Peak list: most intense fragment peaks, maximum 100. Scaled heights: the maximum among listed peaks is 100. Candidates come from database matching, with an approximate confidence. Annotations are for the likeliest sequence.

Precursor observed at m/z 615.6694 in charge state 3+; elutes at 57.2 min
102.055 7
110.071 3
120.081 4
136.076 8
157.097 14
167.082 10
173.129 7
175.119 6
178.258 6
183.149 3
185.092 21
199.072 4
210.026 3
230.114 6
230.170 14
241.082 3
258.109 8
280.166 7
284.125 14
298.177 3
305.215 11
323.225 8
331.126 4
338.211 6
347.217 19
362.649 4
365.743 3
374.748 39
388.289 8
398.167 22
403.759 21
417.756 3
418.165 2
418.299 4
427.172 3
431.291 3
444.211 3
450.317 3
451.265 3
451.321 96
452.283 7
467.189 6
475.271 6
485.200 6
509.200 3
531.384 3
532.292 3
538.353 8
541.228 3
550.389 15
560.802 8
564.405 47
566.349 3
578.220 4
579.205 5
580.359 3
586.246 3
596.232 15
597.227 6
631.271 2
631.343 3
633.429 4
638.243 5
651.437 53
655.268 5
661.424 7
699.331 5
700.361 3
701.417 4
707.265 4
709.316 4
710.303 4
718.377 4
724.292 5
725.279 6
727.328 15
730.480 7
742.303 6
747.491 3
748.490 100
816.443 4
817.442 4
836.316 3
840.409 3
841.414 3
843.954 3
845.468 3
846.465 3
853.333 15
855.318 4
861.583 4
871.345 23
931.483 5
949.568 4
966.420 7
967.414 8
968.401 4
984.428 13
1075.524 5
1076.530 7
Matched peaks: 102.055 = immonium E, 157.097 = internal-PS-28, 167.082 = internal-PS-18, 185.092 = internal-PS, 230.114 = a2, 241.082 = b2-17, 258.109 = b2, 280.166 = internal-LPS-18, 284.125 = internal-EPG, 298.177 = internal-LPS, 305.215 = tag ion, 331.126 = internal-ENS, 365.743 = y4-18^2+, 374.748 = y4^2+, 398.167 = internal-PGEN, 431.291 = y5^2+, 444.211 = internal-NSEI, 451.321 = y1, 485.200 = internal-PGENS, 541.228 = b5, 564.405 = y2, 633.429 = y3-18, 638.243 = b6-17, 651.437 = y3, 655.268 = b6, 724.292 = b7-18, 725.279 = b7-17, 730.480 = y4-18, 742.303 = b7, 748.490 = y4, 853.333 = b8-18, 861.583 = y5, 871.345 = b8, 966.420 = b9-18, 984.428 = b9
Best match: QEPGENSEILPSLK[TMTpro] (secure)
PTMs: a TMTpro tag on K14; Formula: C74[13C]7H134N18[15N]2O28; Calculated monoisotopic mass: 1843.9852 Da; Precursor error: +0.6 ppm; Matched intensity: 62%; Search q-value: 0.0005; Organism: Mus musculus; Neutral mass: 1843.986 Da; Order not shown by the fragments: Q1-E2, P3-E5

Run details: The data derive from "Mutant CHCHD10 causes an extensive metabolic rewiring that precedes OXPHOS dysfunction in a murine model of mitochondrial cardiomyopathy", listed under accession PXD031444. Sample organism: Mus musculus. Sample conditions: material: heart. Enzyme used for proteolysis: trypsin. MS instrument: Orbitrap Fusion Lumos | fragmentation: HCD.